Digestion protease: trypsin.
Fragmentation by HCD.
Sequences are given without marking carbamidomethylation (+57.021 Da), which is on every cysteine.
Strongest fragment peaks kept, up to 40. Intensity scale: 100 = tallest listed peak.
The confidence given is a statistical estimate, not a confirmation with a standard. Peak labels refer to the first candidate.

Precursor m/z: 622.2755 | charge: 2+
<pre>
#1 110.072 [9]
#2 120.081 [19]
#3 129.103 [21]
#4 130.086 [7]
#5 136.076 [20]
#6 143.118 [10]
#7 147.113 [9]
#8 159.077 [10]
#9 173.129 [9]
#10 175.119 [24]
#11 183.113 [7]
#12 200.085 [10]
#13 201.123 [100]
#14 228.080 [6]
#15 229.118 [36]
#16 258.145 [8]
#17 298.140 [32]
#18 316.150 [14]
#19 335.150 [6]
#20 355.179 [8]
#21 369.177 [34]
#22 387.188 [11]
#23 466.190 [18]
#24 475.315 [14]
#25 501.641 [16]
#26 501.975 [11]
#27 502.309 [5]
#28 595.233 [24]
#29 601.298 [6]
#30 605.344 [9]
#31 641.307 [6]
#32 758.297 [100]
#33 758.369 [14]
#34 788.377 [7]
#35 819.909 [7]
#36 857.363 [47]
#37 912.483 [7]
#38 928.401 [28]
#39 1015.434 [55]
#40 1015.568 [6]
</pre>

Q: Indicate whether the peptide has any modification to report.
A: Negative.

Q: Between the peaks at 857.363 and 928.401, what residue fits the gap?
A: The step is 71.038; alanine (A) has residue mass 71.037 and matches it.

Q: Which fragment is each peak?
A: y5+ (758.297); a2+ (201.123); y8+ (1015.434); y6+ (857.363); b2+ (229.118); b4-H2O+ (369.177); b3-H2O+ (298.140); y7+ (928.401); y4+ (595.233); y1+ (175.119); imm(Y) (136.076); y3+ (466.190); b3+ (316.150); b4+ (387.188); int(SA) (159.077); int(SAV) (258.145); y2+ (335.150)

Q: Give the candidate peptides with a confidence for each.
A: DLSAVYEMCR
Conf.: 99%

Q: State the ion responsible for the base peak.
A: Ion: y5+. m/z: 758.297. Corresponds to the last 5 residues (YEMCR), charge 1+.

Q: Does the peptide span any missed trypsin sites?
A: No.